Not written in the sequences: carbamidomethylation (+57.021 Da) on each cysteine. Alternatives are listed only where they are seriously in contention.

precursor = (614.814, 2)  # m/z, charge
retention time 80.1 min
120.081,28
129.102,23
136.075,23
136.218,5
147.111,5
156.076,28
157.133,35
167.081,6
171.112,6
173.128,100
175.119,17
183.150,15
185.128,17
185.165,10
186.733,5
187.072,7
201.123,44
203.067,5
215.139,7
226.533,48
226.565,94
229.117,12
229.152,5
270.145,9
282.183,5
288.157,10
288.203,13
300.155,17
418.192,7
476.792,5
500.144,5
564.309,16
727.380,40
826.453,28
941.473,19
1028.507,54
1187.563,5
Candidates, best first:
#1 SLSDVYFELR 99%
Calculated monoisotopic mass: 1227.6136 Da; Cleavages seen: 7 of 9; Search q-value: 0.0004; Taxon: Fervidobacterium changbaicum; Neutral mass: 1227.613 Da; Specificity: one end was not made by the enzyme; Order not fixed by the main ion series: S1-L2, F7-E8
Peaks accounted for:
* 173.128 = a2
* 1028.507 = y8
* 201.123 = b2
* 727.380 = y5
* 120.081 = immonium F
* 826.453 = y6
* 136.075 = immonium Y
* 941.473 = y7
* 175.119 = y1
* 564.309 = y4
* 288.203 = y2
* 288.157 = b3
* 270.145 = b3-H2O
* 203.067 = SD internal

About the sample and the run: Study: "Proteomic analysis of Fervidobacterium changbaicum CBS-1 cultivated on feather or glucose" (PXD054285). Species of origin: Fervidobacterium changbaicum. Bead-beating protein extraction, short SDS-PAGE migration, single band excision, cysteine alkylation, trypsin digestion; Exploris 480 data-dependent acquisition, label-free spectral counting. Recorded for this sample: strain: CBS-1; genome: CP026721. Cleaved with trypsin. What were the spectra measured on? Orbitrap Exploris 480.